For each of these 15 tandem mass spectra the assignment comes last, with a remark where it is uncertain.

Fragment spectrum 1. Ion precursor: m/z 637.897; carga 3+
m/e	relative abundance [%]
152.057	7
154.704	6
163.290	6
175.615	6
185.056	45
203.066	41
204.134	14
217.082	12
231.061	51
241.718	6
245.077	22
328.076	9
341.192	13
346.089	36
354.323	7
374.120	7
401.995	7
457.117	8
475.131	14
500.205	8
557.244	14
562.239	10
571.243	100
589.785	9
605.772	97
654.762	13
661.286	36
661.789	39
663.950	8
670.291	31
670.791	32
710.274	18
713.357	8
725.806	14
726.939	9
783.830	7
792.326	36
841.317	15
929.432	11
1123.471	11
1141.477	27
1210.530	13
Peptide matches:
* DDDEEPS[+79.9663]DSEDKEHGK | 85%
* DDDEEPSDS[+79.9663]EDKEHGK | 10%
Annotation under the best match: 204.13 [y2+]; 341.19 [y3+]; 713.36 [y6+]; 929.43 [y8+]; 654.76 [y11++]; 841.32 [y14++]; 231.06 [b2+]; 346.09 [b3+]; 475.13 [b4+]; 557.24 [y10-H3PO4++]; 1210.53 [y11-H3PO4+]; 605.77 [y11-H3PO4++]; 670.29 [y12-H3PO4++]; 710.27 [y12-H2O++]; 792.33 [y14-H3PO4++]; 328.08 [b3-H2O+]; 457.12 [b4-H2O+]; 203.07 [a2+]; 217.08 [int SE]; 245.08 [int DE]; 374.12 [int DEE]; 670.79 [y12-H3PO4++ isotope]

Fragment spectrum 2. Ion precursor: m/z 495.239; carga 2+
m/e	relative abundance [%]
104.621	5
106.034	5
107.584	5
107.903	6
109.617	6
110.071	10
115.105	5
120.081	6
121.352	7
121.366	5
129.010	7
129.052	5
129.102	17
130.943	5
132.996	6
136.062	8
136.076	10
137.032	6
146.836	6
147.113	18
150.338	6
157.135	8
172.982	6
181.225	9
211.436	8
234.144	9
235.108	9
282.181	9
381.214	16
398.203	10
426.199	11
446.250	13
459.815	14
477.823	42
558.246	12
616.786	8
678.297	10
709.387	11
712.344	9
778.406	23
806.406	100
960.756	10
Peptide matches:
* IS[+79.9663]NTLFSK | 95%
* ISNT[+79.9663]LFSK | 5%
Annotation under the best match: 147.11 [y1+]; 234.14 [y2+]; 381.21 [y3+]; 709.39 [y6+]; 129.10 [y1-H2O+]; 778.41 [y7-H3PO4+]; 398.20 [b4-H3PO4+]; 446.25 [precursor-H3PO4++]; 120.08 [imm F]

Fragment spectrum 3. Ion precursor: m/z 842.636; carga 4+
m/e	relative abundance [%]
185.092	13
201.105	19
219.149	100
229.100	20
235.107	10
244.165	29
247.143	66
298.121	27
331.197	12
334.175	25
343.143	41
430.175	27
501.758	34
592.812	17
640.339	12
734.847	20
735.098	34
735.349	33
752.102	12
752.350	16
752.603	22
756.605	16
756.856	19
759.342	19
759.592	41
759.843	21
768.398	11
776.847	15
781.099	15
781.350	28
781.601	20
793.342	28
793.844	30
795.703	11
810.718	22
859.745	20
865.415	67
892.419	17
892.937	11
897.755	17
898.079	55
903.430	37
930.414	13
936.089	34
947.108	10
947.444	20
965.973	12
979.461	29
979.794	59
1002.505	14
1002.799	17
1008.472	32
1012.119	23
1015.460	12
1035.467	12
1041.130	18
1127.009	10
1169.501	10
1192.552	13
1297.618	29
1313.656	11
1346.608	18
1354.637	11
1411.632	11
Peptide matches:
* VFSPMNPINDSHFNENIELS[+79.9663]PHQHATSPK | 99%
Annotation: 244.17 [y2+]; 331.20 [y3+]; 640.34 [y6+]; 768.40 [y7+]; 1002.51 [y9+]; 501.76 [y9++]; 1169.50 [y10+]; 1411.63 [y12+]; 1127.01 [y19++]; 1346.61 [y23++]; 898.08 [y23+++]; 936.09 [y24+++]; 1012.12 [y26+++]; 759.34 [y26++++]; 1041.13 [y27+++]; 781.10 [y27++++]; 247.14 [b2+]; 334.18 [b3+]; 592.81 [y11-H3PO4++]; 1313.66 [y12-H3PO4+]; 965.97 [y17-H3PO4++]; 1192.55 [y21-H3PO4++]; 1297.62 [y23-H3PO4++]; 1354.64 [y24-H3PO4++]; 219.15 [a2+]; 185.09 [int SP]; 201.11 [int PM-CO]; 229.10 [int PM]; 235.11 [int FS]; 343.14 [int PMN]; 430.18 [int SPMN]; 759.59 [y26++++ isotope]; 759.84 [y26++++ 2nd isotope]; 781.35 [y27++++ isotope]; 781.60 [y27++++ 2nd isotope]

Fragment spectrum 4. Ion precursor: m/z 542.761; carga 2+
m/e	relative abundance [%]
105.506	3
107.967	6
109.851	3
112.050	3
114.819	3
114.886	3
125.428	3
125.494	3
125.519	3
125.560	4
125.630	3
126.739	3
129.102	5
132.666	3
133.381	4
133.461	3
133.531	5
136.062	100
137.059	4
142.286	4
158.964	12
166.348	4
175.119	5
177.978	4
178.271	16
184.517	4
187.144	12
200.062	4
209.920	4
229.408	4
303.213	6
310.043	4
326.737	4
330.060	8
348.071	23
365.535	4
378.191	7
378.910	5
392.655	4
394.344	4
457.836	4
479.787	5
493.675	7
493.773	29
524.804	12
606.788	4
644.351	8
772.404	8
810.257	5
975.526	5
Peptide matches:
* TLQNS[+79.9663]ASKR | 50%
* TLQNSAS[+79.9663]KR | 45%
Annotation under the best match: 175.12 [y1+]; 303.21 [y2+]; 644.35 [y6-H3PO4+]; 772.40 [y7-H3PO4+]; 187.14 [a2+]; 493.77 [precursor-H3PO4++]

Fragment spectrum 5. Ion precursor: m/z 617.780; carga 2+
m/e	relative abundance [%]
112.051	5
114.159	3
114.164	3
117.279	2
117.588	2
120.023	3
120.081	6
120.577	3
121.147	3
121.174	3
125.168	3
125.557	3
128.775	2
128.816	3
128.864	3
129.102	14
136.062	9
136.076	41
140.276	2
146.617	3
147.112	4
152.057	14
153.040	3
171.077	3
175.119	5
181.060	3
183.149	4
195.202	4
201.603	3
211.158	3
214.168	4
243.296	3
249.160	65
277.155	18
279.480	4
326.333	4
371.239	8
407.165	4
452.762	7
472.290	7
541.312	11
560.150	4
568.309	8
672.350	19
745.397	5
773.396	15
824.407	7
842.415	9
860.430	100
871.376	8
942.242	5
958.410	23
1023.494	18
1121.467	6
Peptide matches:
* LYSTMS[+79.9663]TPVR | 95%
Annotation: 175.12 [y1+]; 371.24 [y3+]; 472.29 [y4+]; 871.38 [y7+]; 958.41 [y8+]; 1121.47 [y9+]; 277.16 [b2+]; 541.31 [y5-H3PO4+]; 672.35 [y6-H3PO4+]; 773.40 [y7-H3PO4+]; 860.43 [y8-H3PO4+]; 1023.49 [y9-H3PO4+]; 249.16 [a2+]; 136.08 [imm Y]

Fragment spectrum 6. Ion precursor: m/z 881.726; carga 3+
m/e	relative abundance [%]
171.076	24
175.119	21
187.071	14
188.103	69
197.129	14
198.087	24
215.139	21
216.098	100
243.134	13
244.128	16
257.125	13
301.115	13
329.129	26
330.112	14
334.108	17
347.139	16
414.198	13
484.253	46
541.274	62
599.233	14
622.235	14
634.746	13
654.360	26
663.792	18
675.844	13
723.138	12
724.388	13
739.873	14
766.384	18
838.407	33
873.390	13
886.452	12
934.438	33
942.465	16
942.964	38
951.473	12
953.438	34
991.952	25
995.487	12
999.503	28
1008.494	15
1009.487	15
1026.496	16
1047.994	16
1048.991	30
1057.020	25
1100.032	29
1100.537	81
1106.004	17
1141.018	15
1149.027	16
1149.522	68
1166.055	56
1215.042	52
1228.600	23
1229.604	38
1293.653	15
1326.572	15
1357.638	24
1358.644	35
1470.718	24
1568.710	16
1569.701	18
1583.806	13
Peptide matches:
* NTMSDIDNALLEFKDDS[+79.9663]IGPPDR | 99%
Annotation: 175.12 [y1+]; 484.25 [y4+]; 541.27 [y5+]; 654.36 [y6+]; 1326.57 [y11+]; 663.79 [y11++]; 1568.71 [y13+]; 1047.99 [y18++]; 1149.03 [y20++]; 216.10 [b2+]; 347.14 [b3+]; 838.41 [y8-H3PO4+]; 953.44 [y9-H3PO4+]; 1228.60 [y11-H3PO4+]; 1357.64 [y12-H3PO4+]; 1470.72 [y13-H3PO4+]; 1583.81 [y14-H3PO4+]; 942.47 [y17-H3PO4++]; 1100.03 [y20-H3PO4++]; 198.09 [b2-H2O+]; 329.13 [b3-H2O+]; 330.11 [b3-NH3+]; 188.10 [a2+]; 215.14 [int LE-CO]; 243.13 [int LE]; 244.13 [int KD]; 301.12 [int DNA]; 334.11 [int MSD]; 414.20 [int IDNA]; 1358.64 [y12-H3PO4+ isotope]; 1569.70 [y13+ isotope]

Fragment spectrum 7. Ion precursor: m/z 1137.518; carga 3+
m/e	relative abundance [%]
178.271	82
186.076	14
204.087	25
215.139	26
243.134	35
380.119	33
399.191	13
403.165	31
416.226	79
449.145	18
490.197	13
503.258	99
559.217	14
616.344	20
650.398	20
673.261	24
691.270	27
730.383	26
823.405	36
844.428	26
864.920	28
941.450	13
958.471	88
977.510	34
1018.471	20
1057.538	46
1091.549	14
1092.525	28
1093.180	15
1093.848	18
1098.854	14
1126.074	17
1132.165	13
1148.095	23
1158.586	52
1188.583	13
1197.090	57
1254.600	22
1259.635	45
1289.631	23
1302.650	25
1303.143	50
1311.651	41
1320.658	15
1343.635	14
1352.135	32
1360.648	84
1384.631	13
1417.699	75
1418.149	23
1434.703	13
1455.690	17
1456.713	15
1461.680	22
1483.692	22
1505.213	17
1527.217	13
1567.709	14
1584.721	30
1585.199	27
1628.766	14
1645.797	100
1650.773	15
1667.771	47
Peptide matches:
* IEC[+57.0215]SSNPDDPIRVTT[+79.9663]PMGTTTVNNNISPSGR | 95%
Annotation: 416.23 [y4+]; 503.26 [y5+]; 616.34 [y6+]; 730.38 [y7+]; 844.43 [y8+]; 958.47 [y9+]; 1057.54 [y10+]; 1158.59 [y11+]; 1259.64 [y12+]; 1417.70 [y14+]; 1645.80 [y16+]; 823.41 [y16++]; 1197.09 [y22++]; 1254.60 [y23++]; 243.13 [b2+]; 403.17 [b3+]; 490.20 [b4+]; 691.27 [b6+]; 1483.69 [b13+]; 1584.72 [b14+]; 941.45 [y9-NH3+]; 1628.77 [y16-NH3+]; 864.92 [y17-H3PO4++]; 1148.10 [y22-H3PO4++]; 1188.58 [y22-NH3++]; 1311.65 [y25-H3PO4++]; 1352.14 [y25-NH3++]; 559.22 [b5-H2O+]; 673.26 [b6-H2O+]; 1567.71 [b14-NH3+]; 1667.77 [b15-H3PO4+]; 215.14 [a2+]; 1455.69 [a13+]; 380.12 [int TT[+79.9663]P]; 449.15 [int C[+57.0215]SSN]; 1456.71 [a13+ isotope]

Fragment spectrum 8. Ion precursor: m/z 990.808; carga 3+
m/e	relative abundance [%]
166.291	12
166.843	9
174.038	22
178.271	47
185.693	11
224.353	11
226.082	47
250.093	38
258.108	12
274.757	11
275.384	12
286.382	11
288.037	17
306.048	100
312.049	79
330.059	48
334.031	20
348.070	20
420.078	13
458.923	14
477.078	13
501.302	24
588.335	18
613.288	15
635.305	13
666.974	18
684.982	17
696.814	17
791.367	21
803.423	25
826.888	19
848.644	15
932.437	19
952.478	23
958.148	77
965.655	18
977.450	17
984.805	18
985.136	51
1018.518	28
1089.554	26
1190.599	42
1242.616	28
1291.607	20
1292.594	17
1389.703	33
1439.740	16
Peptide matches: none found

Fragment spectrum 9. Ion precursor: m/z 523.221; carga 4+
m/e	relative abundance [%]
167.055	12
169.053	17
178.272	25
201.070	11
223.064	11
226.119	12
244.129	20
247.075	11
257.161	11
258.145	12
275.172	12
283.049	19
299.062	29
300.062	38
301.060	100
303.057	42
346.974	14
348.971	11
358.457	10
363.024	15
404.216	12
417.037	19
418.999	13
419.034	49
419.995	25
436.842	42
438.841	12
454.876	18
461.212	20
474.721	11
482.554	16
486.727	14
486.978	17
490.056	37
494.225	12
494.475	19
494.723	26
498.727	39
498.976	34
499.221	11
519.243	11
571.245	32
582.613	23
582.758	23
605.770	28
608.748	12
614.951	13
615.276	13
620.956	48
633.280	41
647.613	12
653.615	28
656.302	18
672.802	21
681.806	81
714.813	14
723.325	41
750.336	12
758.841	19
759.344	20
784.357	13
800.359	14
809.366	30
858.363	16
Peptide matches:
* MDKTAT[+79.9663]PTNEHQHDEQK | 95%
Annotation: 275.17 [y2+]; 404.22 [y3+]; 519.24 [y4+]; 656.30 [y5+]; 784.36 [y6+]; 461.21 [y7++]; 582.76 [y9++]; 633.28 [y10++]; 681.81 [y11++]; 454.88 [y11+++]; 858.36 [y14++]; 615.28 [y15+++]; 653.62 [y16+++]; 247.08 [b2+]; 257.16 [y2-H2O+]; 258.15 [y2-NH3+]; 672.80 [y11-H2O++]; 723.33 [y12-H3PO4++]; 758.84 [y13-H3PO4++]; 809.37 [y14-H3PO4++]; 498.73 [precursor-H3PO4++++]; 498.98 [precursor-H3PO4++++ isotope]; 499.22 [precursor-H3PO4++++ 2nd isotope]; 759.34 [y13-H3PO4++ isotope]

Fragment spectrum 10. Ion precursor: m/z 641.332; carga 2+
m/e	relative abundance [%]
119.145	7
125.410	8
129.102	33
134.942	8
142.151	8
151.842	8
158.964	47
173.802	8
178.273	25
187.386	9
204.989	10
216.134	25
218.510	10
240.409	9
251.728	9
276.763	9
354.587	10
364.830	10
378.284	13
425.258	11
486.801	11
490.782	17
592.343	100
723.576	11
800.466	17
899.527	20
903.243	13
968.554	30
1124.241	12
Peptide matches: no confident match

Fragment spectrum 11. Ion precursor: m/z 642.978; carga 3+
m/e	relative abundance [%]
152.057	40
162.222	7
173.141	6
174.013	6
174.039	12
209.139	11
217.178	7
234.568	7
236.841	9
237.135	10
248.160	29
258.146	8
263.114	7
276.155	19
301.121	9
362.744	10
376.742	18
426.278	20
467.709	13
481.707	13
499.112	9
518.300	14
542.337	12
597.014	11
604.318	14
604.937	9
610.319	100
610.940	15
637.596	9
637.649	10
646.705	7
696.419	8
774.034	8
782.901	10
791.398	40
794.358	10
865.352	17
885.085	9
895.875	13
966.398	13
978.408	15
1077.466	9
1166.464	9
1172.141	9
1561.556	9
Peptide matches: no confident match

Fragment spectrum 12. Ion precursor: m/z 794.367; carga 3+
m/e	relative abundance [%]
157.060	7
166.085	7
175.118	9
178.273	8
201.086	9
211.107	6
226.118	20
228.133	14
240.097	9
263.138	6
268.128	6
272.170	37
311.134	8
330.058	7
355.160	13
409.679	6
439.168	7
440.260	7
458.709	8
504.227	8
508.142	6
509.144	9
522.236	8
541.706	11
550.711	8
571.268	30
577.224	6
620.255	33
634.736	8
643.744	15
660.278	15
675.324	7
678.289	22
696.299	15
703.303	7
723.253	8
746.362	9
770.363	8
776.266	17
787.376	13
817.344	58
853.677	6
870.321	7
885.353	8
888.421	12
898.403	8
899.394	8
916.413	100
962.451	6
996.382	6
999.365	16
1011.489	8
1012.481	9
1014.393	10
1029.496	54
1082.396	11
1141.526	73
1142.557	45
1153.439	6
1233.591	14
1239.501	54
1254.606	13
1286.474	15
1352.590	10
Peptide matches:
* HSVTYDNVILPQESMEVS[+79.9663]PR | 98%
Annotation: 175.12 [y1+]; 272.17 [y2+]; 439.17 [y3+]; 885.35 [y7+]; 1014.39 [y8+]; 1239.50 [y10+]; 620.26 [y10++]; 1352.59 [y11+]; 703.30 [b6+]; 817.34 [b7+]; 916.41 [b8+]; 458.71 [b8++]; 1029.50 [b9+]; 440.26 [y4-H3PO4+]; 787.38 [y7-H3PO4+]; 996.38 [y8-H2O+]; 1141.53 [y10-H3PO4+]; 571.27 [y10-H3PO4++]; 1254.61 [y11-H3PO4+]; 898.40 [b8-H2O+]; 899.39 [b8-NH3+]; 1011.49 [b9-H2O+]; 888.42 [a8+]; 226.12 [int PQ]; 355.16 [int PQE]; 1012.48 [b9-H2O+ isotope]

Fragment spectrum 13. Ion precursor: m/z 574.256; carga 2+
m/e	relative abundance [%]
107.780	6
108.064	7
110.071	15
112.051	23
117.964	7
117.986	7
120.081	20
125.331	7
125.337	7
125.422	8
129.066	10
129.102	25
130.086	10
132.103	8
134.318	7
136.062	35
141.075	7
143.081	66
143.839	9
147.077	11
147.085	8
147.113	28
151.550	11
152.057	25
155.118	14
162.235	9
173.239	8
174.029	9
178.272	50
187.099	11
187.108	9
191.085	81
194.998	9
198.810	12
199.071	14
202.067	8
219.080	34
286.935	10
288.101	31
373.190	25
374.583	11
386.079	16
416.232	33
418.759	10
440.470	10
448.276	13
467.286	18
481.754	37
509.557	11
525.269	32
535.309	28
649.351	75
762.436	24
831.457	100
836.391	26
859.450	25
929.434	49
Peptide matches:
* SMS[+79.9663]LNSSTLK | 99%
Annotation: 147.11 [y1+]; 448.28 [y4+]; 535.31 [y5+]; 649.35 [y6+]; 762.44 [y7+]; 929.43 [y8+]; 219.08 [b2+]; 386.08 [b3+]; 129.10 [y1-H2O+]; 130.09 [y1-NH3+]; 831.46 [y8-H3PO4+]; 416.23 [y8-H3PO4++]; 481.75 [y9-H3PO4++]; 288.10 [b3-H3PO4+]; 191.09 [a2+]; 525.27 [precursor-H3PO4++]

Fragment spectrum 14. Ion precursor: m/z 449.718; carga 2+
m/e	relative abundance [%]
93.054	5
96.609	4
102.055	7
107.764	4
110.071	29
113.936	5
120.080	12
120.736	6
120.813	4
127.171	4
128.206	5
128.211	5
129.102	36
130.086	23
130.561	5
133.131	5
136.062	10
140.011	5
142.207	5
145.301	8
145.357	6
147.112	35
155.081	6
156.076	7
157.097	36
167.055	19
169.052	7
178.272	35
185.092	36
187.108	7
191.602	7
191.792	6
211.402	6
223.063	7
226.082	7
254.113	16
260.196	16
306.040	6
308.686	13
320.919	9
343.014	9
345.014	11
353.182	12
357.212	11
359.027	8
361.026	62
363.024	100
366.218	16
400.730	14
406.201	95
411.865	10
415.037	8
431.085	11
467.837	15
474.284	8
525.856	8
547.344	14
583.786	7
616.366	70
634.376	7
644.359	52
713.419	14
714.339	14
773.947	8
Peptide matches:
* SPS[+79.9663]VSTLK | 95%
Annotation: 147.11 [y1+]; 260.20 [y2+]; 547.34 [y5+]; 714.34 [y6+]; 406.20 [y7++]; 185.09 [b2+]; 129.10 [y1-H2O+]; 130.09 [y1-NH3+]; 616.37 [y6-H3PO4+]; 308.69 [y6-H3PO4++]; 713.42 [y7-H3PO4+]; 357.21 [y7-H3PO4++]; 254.11 [b3-H3PO4+]; 353.18 [b4-H3PO4+]; 157.10 [a2+]; 400.73 [precursor-H3PO4++]

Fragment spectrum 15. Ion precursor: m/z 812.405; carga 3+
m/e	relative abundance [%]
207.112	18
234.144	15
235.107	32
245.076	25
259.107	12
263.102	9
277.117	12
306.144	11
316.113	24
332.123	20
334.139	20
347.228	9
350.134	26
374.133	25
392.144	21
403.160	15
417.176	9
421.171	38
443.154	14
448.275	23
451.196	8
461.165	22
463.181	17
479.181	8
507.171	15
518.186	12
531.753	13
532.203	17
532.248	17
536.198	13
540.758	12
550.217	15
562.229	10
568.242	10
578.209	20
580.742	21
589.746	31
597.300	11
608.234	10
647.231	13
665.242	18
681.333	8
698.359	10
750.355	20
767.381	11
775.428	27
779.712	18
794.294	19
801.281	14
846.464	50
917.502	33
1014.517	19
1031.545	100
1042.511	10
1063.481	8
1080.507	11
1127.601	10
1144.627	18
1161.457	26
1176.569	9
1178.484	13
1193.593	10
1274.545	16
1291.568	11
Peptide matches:
* QTFHALS[+79.9663]PTDLINAANNVTLSK | 98%
Annotation: 234.14 [y2+]; 347.23 [y3+]; 448.28 [y4+]; 775.43 [y7+]; 846.46 [y8+]; 917.50 [y9+]; 1031.55 [y10+]; 1144.63 [y11+]; 698.36 [b6+]; 1178.48 [b10+]; 589.75 [b10++]; 1291.57 [b11+]; 1014.52 [y10-NH3+]; 1127.60 [y11-NH3+]; 681.33 [b6-NH3+]; 767.38 [b7-H3PO4+]; 1080.51 [b10-H3PO4+]; 1161.46 [b10-NH3+]; 540.76 [b10-H3PO4++]; 580.74 [b10-H2O++]; 1193.59 [b11-H3PO4+]; 1274.55 [b11-NH3+]; 597.30 [b11-H3PO4++]; 479.18 [int LS[+79.9663]PT]

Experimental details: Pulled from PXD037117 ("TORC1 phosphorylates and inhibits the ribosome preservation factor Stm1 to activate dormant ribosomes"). The study covers Saccharomyces cerevisiae and Homo sapiens. The study asks how TORC1 controls dormant ribosomes held by the preservation factor Stm1 under rapamycin or nitrogen starvation, and whether TORC1 phosphorylates Stm1 on re-feeding; the mammalian ortholog SERBP1 is also studied. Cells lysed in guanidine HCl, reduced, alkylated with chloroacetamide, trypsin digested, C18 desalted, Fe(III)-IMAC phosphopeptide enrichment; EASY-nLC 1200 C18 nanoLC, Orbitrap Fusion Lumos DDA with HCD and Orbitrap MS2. Spectrometer: Orbitrap Fusion Lumos.